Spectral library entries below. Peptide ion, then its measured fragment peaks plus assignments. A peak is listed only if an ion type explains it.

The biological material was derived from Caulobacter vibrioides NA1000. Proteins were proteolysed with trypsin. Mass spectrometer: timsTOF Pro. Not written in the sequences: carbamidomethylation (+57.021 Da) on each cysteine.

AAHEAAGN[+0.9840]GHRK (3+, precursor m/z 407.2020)
249.152 380 y4++
280.146 279 b3+
303.213 533 y2+
306.665 447 y5++
335.180 451 y6++
409.183 298 b4+
461.728 610 y9-H2O++
480.262 269 y4-NH3+
497.289 999 y4+
539.260 327 y10++
612.320 581 y5+
Confidence: 99%

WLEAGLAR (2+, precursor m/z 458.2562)
229.128 18 y2-NH3+
246.154 11 y2+
272.175 175 a2+
300.169 32 b2+
313.190 33 int AGLA
342.215 15 y3-NH3+
359.240 24 y3+
399.237 63 y4-NH3+
416.262 143 y4+
429.212 21 b3+
470.274 30 y5-NH3+
487.299 494 y5+
598.328 149 y6-H2O+
616.341 999 y6+
712.399 15 y7-NH3+
729.425 532 y7+
Confidence: 99%